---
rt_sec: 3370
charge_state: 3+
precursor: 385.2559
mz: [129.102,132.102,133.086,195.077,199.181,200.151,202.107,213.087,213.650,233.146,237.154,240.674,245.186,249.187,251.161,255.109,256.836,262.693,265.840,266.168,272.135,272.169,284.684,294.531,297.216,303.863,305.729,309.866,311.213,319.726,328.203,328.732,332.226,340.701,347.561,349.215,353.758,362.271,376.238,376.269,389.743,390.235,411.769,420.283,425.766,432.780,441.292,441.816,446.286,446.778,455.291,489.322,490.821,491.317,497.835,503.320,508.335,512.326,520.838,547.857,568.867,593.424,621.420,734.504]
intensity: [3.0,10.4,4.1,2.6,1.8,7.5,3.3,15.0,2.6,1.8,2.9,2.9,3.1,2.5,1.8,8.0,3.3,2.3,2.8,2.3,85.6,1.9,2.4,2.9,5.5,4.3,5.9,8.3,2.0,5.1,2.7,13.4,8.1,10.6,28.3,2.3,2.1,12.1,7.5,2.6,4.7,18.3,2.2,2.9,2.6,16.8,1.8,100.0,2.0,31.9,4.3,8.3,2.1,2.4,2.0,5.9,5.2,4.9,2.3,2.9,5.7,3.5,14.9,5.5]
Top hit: RDLRRVLIL
Certainty: very strong, 98%
Cleavages seen: 4 of 8
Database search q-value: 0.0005
Source protein: Carboxy-terminal domain RNA polymerase II polypeptide A small phosphatase 1 (CTDSP1, Q9GZU7)
Protein positions: 197-205
Measured neutral mass: 1152.746 Da
Order not shown by the fragments: R1-D2, L3-R5, V6-L7
Fragment ions: y1 132.10, y2 245.19, b2-NH3 255.11, b2 272.14, b5-NH3^2+ 340.70, b5^2+ 349.22, b6-H2O^2+ 389.74, b6-NH3^2+ 390.24, y7^2+ 441.82, b7-H2O^2+ 446.29, b7-NH3^2+ 446.78, b7^2+ 455.29, y8-NH3^2+ 490.82, b8-NH3^2+ 503.32

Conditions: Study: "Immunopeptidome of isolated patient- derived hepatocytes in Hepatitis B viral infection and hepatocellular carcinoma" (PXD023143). Sample: Homo sapiens. Sample conditions: extract: HLA-I bound peptides (immunoprecipitation). No digest: the peptides were measured without adding a protease. The fragmentation method was HCD, and the measurements were made on Orbitrap Fusion Lumos.